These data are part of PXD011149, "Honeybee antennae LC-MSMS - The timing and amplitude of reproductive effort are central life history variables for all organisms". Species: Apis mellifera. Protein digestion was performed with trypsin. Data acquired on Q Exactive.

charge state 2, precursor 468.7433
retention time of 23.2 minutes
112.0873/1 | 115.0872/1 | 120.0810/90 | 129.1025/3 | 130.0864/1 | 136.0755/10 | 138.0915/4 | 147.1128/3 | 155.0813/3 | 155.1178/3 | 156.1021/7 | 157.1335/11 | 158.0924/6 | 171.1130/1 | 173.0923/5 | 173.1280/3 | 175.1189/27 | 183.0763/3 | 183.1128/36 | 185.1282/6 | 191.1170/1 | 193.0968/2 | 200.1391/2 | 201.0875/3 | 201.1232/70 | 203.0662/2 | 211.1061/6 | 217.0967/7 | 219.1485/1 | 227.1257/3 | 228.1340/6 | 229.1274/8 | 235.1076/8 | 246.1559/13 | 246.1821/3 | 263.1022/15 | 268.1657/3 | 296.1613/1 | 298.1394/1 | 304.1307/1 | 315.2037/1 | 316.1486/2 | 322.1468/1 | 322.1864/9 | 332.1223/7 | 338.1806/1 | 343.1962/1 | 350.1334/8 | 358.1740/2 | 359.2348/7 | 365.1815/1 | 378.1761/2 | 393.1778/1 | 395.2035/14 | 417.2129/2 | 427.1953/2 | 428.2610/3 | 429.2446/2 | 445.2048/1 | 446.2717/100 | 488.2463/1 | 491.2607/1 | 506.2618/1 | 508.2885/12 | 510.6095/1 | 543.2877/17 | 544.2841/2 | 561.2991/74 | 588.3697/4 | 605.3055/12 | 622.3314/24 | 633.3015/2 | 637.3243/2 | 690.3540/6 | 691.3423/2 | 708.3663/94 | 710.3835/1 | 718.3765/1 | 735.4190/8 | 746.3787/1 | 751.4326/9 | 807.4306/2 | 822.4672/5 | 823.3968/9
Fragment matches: imm(R-NH3) (112.0873), imm(F) (120.0810), internal IA-CO (157.1335), y_1-NH3 (158.0924), y_1 (175.1189), internal IA (185.1282), a_2 (201.1232), internal DS (203.0662), b_2-H2O (211.1061), y_2-NH3 (229.1274), internal FD-CO (235.1076), y_2 (246.1559), internal FD (263.1022), internal DSI-H2O (298.1394), internal DSI (316.1486), internal FDS-H2O (332.1223), internal FDS (350.1334), b_3-H2O (358.1740), y_4-H2O (428.2610), y_4-NH3 (429.2446), y_4 (446.2717), y_5-H2O (543.2877), y_5 (561.2991), y_6-H2O (690.3540), y_6 (708.3663), y_7 (807.4306)
Best match: EVFDSIAR 0.99
Modified residues: none; Formula: C41H65N11O14; Mass error: +0.9 ppm; Explained intensity: 69%; Cleavages seen: 6 of 7; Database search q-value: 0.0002; From protein: Calcium-transporting ATPase (410371, A0A7M7GXB9); Residues: 606-613